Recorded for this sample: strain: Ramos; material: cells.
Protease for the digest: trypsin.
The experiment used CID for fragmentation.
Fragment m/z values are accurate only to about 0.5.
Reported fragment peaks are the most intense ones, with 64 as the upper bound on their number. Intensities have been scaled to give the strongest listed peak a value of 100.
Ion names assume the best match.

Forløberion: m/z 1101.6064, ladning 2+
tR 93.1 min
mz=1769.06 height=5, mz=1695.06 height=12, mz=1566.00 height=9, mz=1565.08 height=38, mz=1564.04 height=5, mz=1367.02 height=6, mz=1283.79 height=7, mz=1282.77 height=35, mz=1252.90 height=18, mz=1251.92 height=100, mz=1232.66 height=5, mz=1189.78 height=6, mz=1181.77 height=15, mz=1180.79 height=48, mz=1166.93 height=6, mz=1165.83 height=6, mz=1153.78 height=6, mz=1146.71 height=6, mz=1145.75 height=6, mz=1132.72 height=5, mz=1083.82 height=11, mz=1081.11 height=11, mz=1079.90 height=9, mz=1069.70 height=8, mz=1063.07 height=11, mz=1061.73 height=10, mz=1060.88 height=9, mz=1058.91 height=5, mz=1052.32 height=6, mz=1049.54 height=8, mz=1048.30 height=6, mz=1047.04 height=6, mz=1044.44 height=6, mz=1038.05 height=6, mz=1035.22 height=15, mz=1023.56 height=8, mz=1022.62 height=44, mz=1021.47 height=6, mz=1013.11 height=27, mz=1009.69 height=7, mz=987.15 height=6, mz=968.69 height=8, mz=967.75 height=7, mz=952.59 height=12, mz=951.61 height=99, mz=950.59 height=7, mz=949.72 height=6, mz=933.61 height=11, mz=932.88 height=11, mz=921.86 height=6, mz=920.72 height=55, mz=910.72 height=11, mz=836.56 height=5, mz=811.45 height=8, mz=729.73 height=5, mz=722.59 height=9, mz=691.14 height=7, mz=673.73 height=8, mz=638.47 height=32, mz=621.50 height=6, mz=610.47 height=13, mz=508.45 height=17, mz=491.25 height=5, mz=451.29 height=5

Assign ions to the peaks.
y(2)+ +GK[TMTpro] 508.45; y(3)+ +L 621.50; y(4)+ +T 722.59; y(6)+ +PT 920.72; y(7)+ +Y 1083.82; y(8)+ +P 1180.79; y(9)+ +A 1251.92; y(10)+ +D 1367.02; y(12)+ +PT 1565.08; y(14)+ +GF 1769.06; b(3)+ +[TMTpro]-EGF 638.47; b(5)+ +PT 836.56; b(6)+ +D 951.61; b(7)+ +A 1022.62; b(9)+ +PY 1282.77; b(6)-H2O+ 933.61; b(12)-H2O+ 1564.04; a(3)+ 610.47; b(13)+ or y(13)-NH3+ 1695.06; y(6)+ M+1 921.86; b(6)+ M+1 952.59; b(7)+ M+1 1023.56; y(8)+ M+1 1181.77; y(9)+ M+1 1252.90; b(9)+ M+1 1283.79; y(12)+ M+1 1566.00

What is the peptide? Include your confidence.
[TMTpro]-EGFPTDAPYPTTLGK[TMTpro]
How sure: firm, 99%

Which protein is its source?
Zinc finger protein 8 (ZNF8, P17098), residues 125 to 139.

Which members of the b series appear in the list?
b3, b5, b6, b7 and b9.

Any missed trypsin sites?
Missed sites: 0.

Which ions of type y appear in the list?
y2, y3, y4, y6, y7, y8, y9, y10, y12 and y14.